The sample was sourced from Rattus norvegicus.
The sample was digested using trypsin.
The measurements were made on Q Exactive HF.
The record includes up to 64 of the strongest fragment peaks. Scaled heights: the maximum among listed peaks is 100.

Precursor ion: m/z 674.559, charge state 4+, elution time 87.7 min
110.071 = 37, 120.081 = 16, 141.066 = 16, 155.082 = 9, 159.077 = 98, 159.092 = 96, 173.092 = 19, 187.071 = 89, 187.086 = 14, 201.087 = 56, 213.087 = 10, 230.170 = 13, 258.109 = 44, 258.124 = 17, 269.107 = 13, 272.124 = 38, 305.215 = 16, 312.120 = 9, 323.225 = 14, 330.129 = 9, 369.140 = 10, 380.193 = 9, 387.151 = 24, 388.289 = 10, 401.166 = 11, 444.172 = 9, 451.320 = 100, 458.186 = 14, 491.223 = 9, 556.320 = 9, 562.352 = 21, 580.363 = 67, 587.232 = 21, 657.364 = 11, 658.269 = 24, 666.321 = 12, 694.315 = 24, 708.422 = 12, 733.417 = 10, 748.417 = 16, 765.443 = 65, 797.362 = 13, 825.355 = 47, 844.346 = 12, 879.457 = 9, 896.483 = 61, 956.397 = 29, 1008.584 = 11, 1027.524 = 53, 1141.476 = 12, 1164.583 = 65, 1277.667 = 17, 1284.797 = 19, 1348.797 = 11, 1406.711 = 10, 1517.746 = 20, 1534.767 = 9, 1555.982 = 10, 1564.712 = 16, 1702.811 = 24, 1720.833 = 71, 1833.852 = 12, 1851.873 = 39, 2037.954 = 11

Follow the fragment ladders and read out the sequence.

The precursor, m/z 674.559 with charge state 4+, has neutral mass 2694.207 Da.

y series from the C-terminal end, starting value H2O + H+ (19.018):
y1 451.320: +432.302 = K(+304.21)
y2 580.363: +129.043 = E
y3 708.422: +128.059 = Q
y4 765.443: +57.021 = G
y5 896.483: +131.040 = M
y6 1027.524: +131.041 = M
y7 1164.583: +137.059 = H
y8 1277.667: +113.084 = L/I
y9 1406.711: +129.044 = E
y10 1534.767: +128.056 = Q
y? 1720.833: +186.066 = a gap, perhaps W, or A + D, or E + G
y? 1851.873: +131.040 = M
y? 2037.954: +186.081 = W
From the last y ion to the whole peptide (MH+): 657.26 = a stretch of undetermined residues

b series | from N-terminus | start H+ (1.007):
b? 187.071: +186.064 = a gap, perhaps W, or A + D, or E + G
b? 258.109: +71.038 = A
b? 387.151: +129.042 = E
b? 458.186: +71.035 = A
b? 587.232: +129.046 = E
b? 658.269: +71.037 = A
b? 844.346: +186.077 = W

Reading, N- to C-terminus: {186.064}AEAEAWM{186.066}QELHMMGQEK[TMTpro] (unresolved stretches are given as masses). Any L could be I.

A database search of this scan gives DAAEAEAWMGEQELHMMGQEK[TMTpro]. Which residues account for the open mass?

186.064 = DA (calculated 186.064)
186.066 = GE (calculated 186.064)
Total: 2694.205 Da calculated, 2694.207 Da from the precursor.

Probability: 0.99
Ion assignments: 110.071 -> imm(H) | 159.077 -> a(2) | 159.092 -> imm(W) | 173.092 -> internal AE-CO | 187.071 -> b(2) | 201.087 -> internal AE | 258.109 -> b(3) | 258.124 -> internal AW | 269.107 -> internal HM | 272.124 -> internal AAE | 305.215 -> whole tag | 312.120 -> internal EAE-H2O | 330.129 -> internal EAE | 369.140 -> b(4)-H2O | 380.193 -> internal ELH | 387.151 -> b(4) | 401.166 -> internal AEAE | 444.172 -> internal GEQE | 451.320 -> y(1) | 458.186 -> b(5) | 562.352 -> y(2)-H2O | 580.363 -> y(2) | 587.232 -> b(6) | 658.269 -> b(7) | 708.422 -> y(3) | 748.417 -> y(4)-NH3 | 765.443 -> y(4) | 844.346 -> b(8) | 879.457 -> y(5)-NH3 | 896.483 -> y(5) | 1027.524 -> y(6) | 1164.583 -> y(7) | 1277.667 -> y(8) | 1406.711 -> y(9) | 1517.746 -> y(10)-NH3 | 1534.767 -> y(10) | 1702.811 -> y(12)-H2O | 1720.833 -> y(12) | 1833.852 -> y(13)-H2O | 1851.873 -> y(13) | 2037.954 -> y(14)